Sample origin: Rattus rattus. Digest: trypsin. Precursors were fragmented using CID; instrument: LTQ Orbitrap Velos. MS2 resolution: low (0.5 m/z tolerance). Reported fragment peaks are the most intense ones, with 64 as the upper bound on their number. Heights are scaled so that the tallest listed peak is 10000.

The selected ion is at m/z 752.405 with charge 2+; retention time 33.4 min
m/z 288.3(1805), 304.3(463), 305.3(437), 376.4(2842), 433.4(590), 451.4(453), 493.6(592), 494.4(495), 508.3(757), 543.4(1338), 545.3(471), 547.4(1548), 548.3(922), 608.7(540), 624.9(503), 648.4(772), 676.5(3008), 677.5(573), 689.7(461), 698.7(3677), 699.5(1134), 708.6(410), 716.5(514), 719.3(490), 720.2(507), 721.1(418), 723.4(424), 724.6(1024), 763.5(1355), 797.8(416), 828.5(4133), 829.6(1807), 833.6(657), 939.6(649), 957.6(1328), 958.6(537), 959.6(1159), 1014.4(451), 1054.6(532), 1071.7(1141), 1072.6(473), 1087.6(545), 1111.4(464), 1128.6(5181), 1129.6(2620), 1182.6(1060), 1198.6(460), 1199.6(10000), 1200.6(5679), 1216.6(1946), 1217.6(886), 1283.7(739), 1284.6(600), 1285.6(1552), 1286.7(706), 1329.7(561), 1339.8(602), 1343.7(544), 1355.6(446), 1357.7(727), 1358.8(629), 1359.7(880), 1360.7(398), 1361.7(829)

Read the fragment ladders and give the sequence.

The 2+ precursor at m/z 752.405 corresponds to a neutral mass of 1502.795 Da.

Beginning at water plus a proton (19.018), read the y ions from the C-terminus:
y2 288.3: +269.3 = a mass that would fit L/I + R
y4 545.3: +257.0 = a mass that would fit A + W, or C(+57.02) + P, or E + Q, or R + T
y 828.5: +283.2 = a mass that would fit P + W
y 957.6: +129.1 = E
y 1071.7: +114.1 = N
y 1128.6: +56.9 = G
Mass difference, last y ion to MH+: 375.2 = A with the terminal +304.21

Start at 1.007 (a proton) and follow the b series from the N-terminus:
b1 376.4: +375.4 = A with the terminal +304.21
b2 433.4: +57.0 = G
b3 547.4: +114.0 = N
b4 676.5: +129.1 = E
b5 763.5: +87.0 = S
b7 959.6: +196.1 = a mass that would fit P + V
b8 1087.6: +128.0 = Q
b9 1216.6: +129.0 = E
b10 1329.7: +113.1 = L/I
Step from the final b ion to the whole peptide (MH+ - H2O): 156.1 = R

These singly charged ions give only part of the sequence: (+304.21)-AGNES[196.1 Da]QELR. Leu and Ile weigh the same, so both are written L.

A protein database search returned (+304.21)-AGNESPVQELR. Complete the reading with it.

PV accounts for the 196.1 gap (calc. 196.121).
Calculated mass 1502.800 Da; observed 1502.795 Da.

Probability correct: 0.99
Marked peaks: 288.3 [y2]; 545.3 [y4]; 828.5 [y7]; 957.6 [y8]; 1071.7 [y9]; 1128.6 [y10]; 376.4 [b1]; 433.4 [b2]; 547.4 [b3]; 676.5 [b4]; 763.5 [b5]; 959.6 [b7]; 1087.6 [b8]; 1216.6 [b9]; 1329.7 [b10]; 723.4 [y6-H2O]; 724.6 [y6-NH3]; 939.6 [y8-H2O]; 1054.6 [y9-NH3]; 1198.6 [b9-H2O]; 1199.6 [b9-NH3]; 648.4 [a4]; 677.5 [b4 isotope]; 829.6 [y7 isotope]; 958.6 [y8 isotope]; 1072.6 [y9 isotope]; 1129.6 [y10 isotope]; 1200.6 [b9-NH3 isotope]; 1217.6 [b9 isotope]